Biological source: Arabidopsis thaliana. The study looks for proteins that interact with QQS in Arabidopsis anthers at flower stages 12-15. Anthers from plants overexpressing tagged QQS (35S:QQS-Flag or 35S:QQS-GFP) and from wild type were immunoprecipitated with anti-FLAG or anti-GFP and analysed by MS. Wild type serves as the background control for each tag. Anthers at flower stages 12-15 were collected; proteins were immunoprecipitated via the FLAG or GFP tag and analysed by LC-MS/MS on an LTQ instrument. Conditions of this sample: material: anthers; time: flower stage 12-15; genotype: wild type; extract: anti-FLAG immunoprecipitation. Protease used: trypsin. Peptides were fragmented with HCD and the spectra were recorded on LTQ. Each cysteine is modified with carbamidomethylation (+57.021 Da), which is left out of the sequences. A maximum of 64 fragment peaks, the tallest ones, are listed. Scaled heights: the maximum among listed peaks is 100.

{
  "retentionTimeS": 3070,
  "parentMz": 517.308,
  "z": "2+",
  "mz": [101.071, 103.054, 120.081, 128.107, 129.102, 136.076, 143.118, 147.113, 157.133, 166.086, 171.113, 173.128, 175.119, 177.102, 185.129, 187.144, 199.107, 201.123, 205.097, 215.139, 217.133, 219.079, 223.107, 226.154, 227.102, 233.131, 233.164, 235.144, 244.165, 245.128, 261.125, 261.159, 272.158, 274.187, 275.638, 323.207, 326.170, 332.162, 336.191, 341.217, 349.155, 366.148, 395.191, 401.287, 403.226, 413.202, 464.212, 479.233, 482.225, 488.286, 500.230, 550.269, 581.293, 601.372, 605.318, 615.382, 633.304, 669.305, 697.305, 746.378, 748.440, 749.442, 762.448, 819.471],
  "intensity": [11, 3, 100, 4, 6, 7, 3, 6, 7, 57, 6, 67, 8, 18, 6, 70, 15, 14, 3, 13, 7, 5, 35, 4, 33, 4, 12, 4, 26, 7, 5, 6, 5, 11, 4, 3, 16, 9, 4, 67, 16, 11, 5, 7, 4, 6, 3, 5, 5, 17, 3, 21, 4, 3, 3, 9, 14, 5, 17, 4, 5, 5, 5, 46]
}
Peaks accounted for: y1 +R 175.12, y3 +LL 401.29, y5 +VD 615.38, y6 +F 762.45, y7 +G 819.47, b2 +TL 215.14, b3 +G 272.16, a2 187.14, a3 244.17, F immonium 120.08
Possible identities: {"TLGFVDLLR": "60%", "something unlisted": "40%"}
Neutral mass: 1032.601 Da